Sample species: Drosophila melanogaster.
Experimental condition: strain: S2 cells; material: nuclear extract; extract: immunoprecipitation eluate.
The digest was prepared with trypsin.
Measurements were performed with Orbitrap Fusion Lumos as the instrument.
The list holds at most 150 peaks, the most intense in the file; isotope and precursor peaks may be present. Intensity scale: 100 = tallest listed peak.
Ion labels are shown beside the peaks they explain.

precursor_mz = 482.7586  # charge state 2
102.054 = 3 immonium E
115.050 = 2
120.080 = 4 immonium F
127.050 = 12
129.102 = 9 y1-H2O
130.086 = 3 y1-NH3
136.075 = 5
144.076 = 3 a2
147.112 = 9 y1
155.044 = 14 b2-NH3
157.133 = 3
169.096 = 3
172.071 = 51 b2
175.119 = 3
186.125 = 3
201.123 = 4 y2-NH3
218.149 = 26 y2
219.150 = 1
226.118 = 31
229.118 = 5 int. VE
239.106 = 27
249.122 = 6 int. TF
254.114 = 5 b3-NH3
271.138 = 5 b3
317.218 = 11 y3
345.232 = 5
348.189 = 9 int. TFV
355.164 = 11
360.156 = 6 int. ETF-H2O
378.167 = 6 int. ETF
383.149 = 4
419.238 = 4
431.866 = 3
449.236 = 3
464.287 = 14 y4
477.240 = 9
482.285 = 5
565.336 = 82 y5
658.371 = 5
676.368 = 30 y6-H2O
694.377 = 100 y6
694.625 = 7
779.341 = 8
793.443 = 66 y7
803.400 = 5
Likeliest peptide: GNVETFVAK (firm)
Chemical formula: C43H69N11O14; Theoretical neutral mass: 963.5025 Da; Precursor mass error: +0.1 ppm; Backbone bonds with an ion: 7 of 8; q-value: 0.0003; Protein match: Sorting nexin 6, isoform B (Snx6, M9NDI3); Location: 304-312; Organism: Drosophila melanogaster; Precursor neutral mass: 963.503 Da; Residues the ladder does not order: G1-N2